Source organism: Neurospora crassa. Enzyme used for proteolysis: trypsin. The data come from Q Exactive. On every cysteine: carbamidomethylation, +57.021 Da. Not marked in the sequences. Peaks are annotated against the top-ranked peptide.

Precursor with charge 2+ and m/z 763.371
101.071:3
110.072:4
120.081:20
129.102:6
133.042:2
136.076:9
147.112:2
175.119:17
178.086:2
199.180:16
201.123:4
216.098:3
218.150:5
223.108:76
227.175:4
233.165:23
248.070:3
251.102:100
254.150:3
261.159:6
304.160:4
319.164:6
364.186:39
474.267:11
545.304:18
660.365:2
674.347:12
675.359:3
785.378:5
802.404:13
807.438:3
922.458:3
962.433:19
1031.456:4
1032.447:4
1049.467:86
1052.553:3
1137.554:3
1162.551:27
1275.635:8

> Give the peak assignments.
175.119 -> y1 +R; 304.160 -> y2 +E; 474.267 -> y4 +GL; 545.304 -> y5 +A; 674.347 -> y6 +E; 802.404 -> y7 +Q; 962.433 -> y8 +C; 1049.467 -> y9 +S; 1162.551 -> y10 +I; 1275.635 -> y11 +L; 251.102 -> b2 +SY; 364.186 -> b3 +L; 785.378 -> y7-NH3; 1031.456 -> y9-H2O; 1032.447 -> y9-NH3; 223.108 -> a2; 199.180 -> internal-LI-CO; 201.123 -> internal-IS; 227.175 -> internal-LI; 248.070 -> internal-SC; 101.071 -> immonium Q; 133.042 -> immonium C(cam); 136.076 -> immonium Y

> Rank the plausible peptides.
{"SYLISCQEAGLER": 0.99}

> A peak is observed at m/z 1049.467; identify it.
The signal at m/z 1049.467 is annotated y9: the last 9 residues (SCQEAGLER), charge 1+.

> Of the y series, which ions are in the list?
y1, y2, y4, y5, y6, y7, y8, y9, y10 and y11.

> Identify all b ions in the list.
b2 and b3.

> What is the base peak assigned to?
m/z 251.102 = b2; the first 2 residues (SY), charge 1+.